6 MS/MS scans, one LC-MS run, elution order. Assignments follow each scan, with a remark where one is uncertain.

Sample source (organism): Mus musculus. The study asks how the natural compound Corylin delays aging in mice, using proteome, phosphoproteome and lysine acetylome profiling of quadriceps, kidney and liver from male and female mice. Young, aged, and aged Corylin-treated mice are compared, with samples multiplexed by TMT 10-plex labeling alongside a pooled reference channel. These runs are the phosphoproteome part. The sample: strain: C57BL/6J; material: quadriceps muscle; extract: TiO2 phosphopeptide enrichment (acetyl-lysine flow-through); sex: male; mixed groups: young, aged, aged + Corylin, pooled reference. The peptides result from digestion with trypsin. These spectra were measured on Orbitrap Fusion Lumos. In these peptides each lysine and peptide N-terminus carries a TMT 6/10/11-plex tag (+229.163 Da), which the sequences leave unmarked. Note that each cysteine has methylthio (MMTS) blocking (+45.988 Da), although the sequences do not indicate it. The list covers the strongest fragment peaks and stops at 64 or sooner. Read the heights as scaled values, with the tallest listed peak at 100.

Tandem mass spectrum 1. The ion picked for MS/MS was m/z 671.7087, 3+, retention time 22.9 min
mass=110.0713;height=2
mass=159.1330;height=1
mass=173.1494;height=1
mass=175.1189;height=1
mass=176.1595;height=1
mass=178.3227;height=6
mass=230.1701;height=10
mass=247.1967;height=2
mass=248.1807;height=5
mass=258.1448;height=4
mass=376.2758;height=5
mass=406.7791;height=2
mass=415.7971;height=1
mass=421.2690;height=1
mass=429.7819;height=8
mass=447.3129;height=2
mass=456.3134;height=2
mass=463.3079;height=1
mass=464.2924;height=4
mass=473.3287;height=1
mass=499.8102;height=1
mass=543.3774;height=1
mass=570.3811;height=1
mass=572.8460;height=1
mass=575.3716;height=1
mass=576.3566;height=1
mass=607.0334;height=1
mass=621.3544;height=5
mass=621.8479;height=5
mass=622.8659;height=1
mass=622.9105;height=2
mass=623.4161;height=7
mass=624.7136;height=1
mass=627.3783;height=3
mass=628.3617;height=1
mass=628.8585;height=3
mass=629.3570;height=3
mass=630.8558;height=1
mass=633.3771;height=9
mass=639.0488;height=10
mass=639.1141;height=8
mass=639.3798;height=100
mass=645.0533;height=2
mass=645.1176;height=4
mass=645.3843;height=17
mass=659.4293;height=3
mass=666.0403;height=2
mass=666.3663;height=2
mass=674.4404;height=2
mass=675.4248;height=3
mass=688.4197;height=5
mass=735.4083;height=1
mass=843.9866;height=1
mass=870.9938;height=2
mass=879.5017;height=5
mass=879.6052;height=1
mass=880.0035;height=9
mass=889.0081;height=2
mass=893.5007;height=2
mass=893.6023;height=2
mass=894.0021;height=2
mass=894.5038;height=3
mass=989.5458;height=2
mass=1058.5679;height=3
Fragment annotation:
y1: 376.2758
y2: 447.3129
y3: 575.3716
y4: 674.4404
b3²⁺: 429.7819
b3-NH3²⁺: 421.2690
b4-H3PO4²⁺: 464.2924
b5-H3PO4²⁺: 499.8102
b7-H3PO4²⁺: 621.3544
prec-H3PO4³⁺: 639.0488
tag ion: 230.1701
Interpretation: RKDS(ph)AQDVQAK, probability 90%
Modifications: phosphorylation on S4
Calculated monoisotopic mass: 2012.1024 Da
Species: Mus musculus

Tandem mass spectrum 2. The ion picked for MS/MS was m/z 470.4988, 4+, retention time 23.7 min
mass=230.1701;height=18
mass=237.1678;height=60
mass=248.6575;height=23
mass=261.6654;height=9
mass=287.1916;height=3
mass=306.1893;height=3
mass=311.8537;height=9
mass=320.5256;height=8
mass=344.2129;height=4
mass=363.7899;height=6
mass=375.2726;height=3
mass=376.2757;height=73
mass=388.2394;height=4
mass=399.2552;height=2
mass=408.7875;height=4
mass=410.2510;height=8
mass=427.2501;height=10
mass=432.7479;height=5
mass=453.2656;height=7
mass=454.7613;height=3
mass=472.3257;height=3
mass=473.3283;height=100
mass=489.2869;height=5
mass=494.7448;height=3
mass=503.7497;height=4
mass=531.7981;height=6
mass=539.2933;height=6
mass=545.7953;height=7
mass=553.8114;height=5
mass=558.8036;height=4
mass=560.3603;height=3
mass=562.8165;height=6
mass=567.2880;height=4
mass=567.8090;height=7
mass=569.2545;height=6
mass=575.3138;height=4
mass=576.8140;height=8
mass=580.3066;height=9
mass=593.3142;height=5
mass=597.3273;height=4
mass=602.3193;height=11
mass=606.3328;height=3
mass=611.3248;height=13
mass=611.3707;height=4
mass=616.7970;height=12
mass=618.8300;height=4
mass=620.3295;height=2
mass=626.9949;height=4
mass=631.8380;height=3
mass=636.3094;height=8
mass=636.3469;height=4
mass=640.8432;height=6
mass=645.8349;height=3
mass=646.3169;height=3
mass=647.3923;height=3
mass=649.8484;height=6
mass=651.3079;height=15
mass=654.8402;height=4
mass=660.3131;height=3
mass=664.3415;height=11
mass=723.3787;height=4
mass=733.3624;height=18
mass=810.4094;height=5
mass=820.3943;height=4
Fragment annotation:
y1: 376.2757
y2: 473.3283
y2²⁺: 237.1678
y3: 560.3603
y4: 647.3923
b1: 287.1916
b2: 388.2394
b3: 489.2869
b7²⁺: 503.7497
b9²⁺: 616.7970
b10²⁺: 660.3131
b7-H3PO4²⁺: 454.7613
b7-H2O²⁺: 494.7448
b9-H3PO4²⁺: 567.8090
b10-H3PO4²⁺: 611.3248
b10-H2O²⁺: 651.3079
b11-H3PO4²⁺: 654.8402
prec³⁺: 626.9949
tag ion: 230.1701
Interpretation: GTTPPRS(ph)PESSPK, probability 60%; alternatively GTT(ph)PPRSPESSPK, probability 40%
These differ only in where the modification sits.
Species: Mus musculus

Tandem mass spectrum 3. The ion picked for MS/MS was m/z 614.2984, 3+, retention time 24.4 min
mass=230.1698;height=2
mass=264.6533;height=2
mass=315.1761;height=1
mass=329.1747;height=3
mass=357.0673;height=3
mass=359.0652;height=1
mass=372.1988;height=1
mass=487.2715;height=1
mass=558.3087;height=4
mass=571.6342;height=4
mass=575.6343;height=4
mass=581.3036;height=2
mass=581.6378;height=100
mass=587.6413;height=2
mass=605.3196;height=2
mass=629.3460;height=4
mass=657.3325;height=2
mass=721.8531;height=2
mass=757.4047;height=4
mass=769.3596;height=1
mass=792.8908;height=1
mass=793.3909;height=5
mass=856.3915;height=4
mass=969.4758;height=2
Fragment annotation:
b3: 487.2715
b4: 558.3087
b5: 629.3460
b6: 757.4047
y4-H3PO4: 372.1988
y5-H3PO4²⁺: 264.6533
y6-H3PO4: 657.3325
y6-H3PO4²⁺: 329.1747
y14-H3PO4²⁺: 721.8531
prec-H3PO4³⁺: 581.6378
tag ion: 230.1698
Interpretation: AEGAAQLSEERAGS(ph)R, probability 90%; alternatively AEGAAQLS(ph)EERAGSR, probability 10%
These differ only in where the modification sits.
Modifications: phosphorylation on S14
Calculated monoisotopic mass: 1839.8679 Da
Species: Mus musculus

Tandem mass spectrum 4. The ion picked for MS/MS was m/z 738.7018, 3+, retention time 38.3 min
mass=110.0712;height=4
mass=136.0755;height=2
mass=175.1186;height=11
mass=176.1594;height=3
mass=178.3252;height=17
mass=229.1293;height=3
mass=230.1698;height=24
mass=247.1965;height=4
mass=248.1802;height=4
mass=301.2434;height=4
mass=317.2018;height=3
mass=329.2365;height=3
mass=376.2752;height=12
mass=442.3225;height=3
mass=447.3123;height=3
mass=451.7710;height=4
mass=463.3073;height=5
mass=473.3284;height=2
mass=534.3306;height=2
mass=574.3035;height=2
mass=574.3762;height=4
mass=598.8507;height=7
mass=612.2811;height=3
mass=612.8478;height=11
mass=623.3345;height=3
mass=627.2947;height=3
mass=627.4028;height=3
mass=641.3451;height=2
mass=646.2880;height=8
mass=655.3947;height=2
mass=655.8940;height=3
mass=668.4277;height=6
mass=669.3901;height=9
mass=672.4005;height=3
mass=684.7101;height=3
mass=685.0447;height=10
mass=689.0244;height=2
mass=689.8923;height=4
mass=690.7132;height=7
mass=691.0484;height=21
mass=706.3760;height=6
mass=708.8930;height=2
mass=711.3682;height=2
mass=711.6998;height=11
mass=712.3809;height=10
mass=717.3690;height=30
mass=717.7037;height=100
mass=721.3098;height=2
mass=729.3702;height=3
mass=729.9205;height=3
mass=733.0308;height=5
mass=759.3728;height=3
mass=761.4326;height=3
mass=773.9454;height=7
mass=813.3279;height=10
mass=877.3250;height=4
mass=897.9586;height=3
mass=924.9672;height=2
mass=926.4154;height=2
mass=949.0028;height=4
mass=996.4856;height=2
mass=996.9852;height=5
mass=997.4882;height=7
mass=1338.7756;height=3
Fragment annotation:
y1: 175.1186
y6: 877.3250
b1: 329.2365
b2: 442.3225
b9²⁺: 612.8478
b10²⁺: 669.3901
b12²⁺: 761.4326
y6-CH4SO: 813.3279
y7-CH4SO: 926.4154
b4-NH3: 668.4277
a1: 301.2434
prec-CH4SO³⁺: 717.3690
prec-NH3³⁺: 733.0308
Y immonium: 136.0755
tag ion: 230.1698
Interpretation: VLSRPNAQELPSM(ox)Y(ph)QR, probability 80%; alternatively VLSRPNAQELPS(ph)M(ox)YQR, probability 10%
These differ only in where the modification sits.
Species: Mus musculus

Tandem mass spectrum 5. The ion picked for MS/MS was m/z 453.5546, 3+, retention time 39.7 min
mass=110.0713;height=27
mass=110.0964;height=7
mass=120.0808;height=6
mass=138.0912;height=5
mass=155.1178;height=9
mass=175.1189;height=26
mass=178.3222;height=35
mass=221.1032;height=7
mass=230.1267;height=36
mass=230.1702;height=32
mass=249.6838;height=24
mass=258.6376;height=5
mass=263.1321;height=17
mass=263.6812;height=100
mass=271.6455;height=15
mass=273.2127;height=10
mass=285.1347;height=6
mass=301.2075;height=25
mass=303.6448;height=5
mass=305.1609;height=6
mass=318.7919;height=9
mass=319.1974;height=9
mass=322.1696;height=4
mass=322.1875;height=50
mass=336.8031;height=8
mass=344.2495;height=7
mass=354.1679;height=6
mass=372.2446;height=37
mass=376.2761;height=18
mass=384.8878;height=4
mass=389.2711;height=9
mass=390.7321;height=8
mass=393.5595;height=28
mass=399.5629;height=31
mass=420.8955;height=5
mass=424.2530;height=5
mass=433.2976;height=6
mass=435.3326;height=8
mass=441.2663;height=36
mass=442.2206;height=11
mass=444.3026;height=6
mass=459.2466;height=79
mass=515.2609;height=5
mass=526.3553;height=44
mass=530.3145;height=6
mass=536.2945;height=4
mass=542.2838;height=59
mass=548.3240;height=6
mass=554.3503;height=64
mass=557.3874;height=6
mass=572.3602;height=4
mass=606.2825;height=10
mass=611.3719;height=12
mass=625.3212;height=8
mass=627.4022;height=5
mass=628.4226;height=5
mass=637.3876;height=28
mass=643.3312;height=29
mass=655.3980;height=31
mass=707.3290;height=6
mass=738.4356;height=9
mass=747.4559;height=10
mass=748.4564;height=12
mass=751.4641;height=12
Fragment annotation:
y1: 175.1189
y2: 322.1875
y3: 459.2466
y3²⁺: 230.1267
y4: 606.2825
y4²⁺: 303.6448
y5: 707.3290
y5²⁺: 354.1679
b1: 301.2075
b2: 372.2446
y2-NH3: 305.1609
y3-NH3: 442.2206
y4-CH4SO: 542.2838
y4-CH4SO²⁺: 271.6455
y5-CH4SO: 643.3312
y5-CH4SO²⁺: 322.1696
b3-H3PO4: 441.2663
b4-H3PO4: 554.3503
b5-H3PO4: 655.3980
a1: 273.2127
a2: 344.2495
prec-H3PO4³⁺: 420.8955
int HF: 285.1347
H immonium: 110.0713
F immonium: 120.0808
tag ion: 230.1702
Interpretation: AAS(ph)LTM(ox)HFR, probability 99%
Modifications: phosphorylation on S3 and oxidation on M6
Calculated monoisotopic mass: 1357.6417 Da
Species: Mus musculus

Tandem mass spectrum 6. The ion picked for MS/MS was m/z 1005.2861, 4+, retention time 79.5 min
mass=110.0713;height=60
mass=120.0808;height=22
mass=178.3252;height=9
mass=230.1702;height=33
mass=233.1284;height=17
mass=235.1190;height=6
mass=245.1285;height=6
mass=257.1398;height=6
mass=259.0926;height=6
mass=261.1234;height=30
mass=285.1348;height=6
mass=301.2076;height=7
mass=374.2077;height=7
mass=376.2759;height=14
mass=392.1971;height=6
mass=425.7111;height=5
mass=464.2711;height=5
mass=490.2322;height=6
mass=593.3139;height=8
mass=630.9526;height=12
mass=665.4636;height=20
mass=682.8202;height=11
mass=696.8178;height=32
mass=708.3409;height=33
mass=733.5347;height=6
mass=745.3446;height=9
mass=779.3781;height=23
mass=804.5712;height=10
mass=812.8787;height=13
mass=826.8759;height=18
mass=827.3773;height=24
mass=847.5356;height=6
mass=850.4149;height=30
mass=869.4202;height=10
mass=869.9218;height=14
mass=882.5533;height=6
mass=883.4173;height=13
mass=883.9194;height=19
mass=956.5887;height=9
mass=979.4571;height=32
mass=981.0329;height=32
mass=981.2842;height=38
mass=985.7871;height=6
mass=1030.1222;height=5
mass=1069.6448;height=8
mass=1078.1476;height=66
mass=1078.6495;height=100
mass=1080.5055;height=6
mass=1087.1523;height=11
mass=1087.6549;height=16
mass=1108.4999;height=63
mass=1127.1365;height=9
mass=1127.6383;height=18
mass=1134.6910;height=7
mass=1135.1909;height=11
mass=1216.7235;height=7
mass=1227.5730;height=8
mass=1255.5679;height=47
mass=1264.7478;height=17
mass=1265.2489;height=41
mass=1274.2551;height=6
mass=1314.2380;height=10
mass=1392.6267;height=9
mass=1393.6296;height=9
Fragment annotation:
y1: 376.2759
y2: 733.5347
y3: 804.5712
y5²⁺: 630.9526
y13²⁺: 1127.1365
b1: 301.2076
b2: 464.2711
b3: 593.3139
b4: 708.3409
b5: 779.3781
b6: 850.4149
b7: 979.4571
b8: 1108.4999
b9: 1255.5679
b10: 1392.6267
b10²⁺: 696.8178
b11²⁺: 745.3446
b12²⁺: 826.8759
b13²⁺: 883.4173
y6-H3PO4²⁺: 665.4636
y10-H3PO4²⁺: 882.5533
y13-H3PO4²⁺: 1078.1476
y14-H3PO4²⁺: 1134.6910
y16-H3PO4²⁺: 1264.7478
a8: 1080.5055
a9: 1227.5730
int PY-CO: 233.1284
int HP: 235.1190
int PF: 245.1285
int FH-CO: 257.1398
int EE: 259.0926
int PY: 261.1234
int FH: 285.1348
int PYI: 374.2077
int PFF: 392.1971
H immonium: 110.0713
F immonium: 120.0808
tag ion: 230.1702
b12²⁺ M+1: 827.3773
b13²⁺ M+1: 883.9194
y13-H3PO4²⁺ M+1: 1078.6495
y13²⁺ M+1: 1127.6383
y14-H3PO4²⁺ M+1: 1135.1909
y16-H3PO4²⁺ M+1: 1265.2489
b10 M+1: 1393.6296
Interpretation: AYEDAAEEFHPYIPFFATFDS(ph)KVAKK, probability 90%
Modifications: phosphorylation on S21
Calculated monoisotopic mass: 4017.0777 Da
Species: Mus musculus